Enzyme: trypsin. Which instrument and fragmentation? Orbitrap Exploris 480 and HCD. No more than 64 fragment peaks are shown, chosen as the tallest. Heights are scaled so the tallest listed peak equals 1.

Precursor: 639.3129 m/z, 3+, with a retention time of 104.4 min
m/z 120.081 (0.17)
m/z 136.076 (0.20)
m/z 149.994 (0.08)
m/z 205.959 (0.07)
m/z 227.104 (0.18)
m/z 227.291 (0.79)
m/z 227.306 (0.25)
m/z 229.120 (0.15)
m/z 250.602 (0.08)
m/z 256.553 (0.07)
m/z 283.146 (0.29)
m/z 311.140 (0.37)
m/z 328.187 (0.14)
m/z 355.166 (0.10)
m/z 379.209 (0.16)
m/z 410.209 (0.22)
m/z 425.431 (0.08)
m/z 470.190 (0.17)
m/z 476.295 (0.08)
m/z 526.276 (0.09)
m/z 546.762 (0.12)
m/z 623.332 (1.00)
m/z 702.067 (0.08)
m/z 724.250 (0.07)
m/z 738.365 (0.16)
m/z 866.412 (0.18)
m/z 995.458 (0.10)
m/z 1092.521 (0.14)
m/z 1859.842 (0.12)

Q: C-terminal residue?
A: R, that is, arginine.

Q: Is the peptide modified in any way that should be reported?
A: No, none.

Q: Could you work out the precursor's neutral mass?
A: The value is 1914.917 Da, the product of (m/z − 1.00728) and 3.

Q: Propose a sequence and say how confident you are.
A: FYVVEVSPEQDPFFGR
How sure: very high

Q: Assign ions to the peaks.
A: 120.08 imm F; 136.08 imm Y; 227.10 int PE; 229.12 int VE; 283.15 a2; 311.14 b2; 328.19 int VVE; 379.21 y3; 410.21 b3; 470.19 int PEQD; 526.28 y4; 546.76 y9^2; 623.33 y5; 738.37 y6; 866.41 y7; 995.46 y8; 1092.52 y9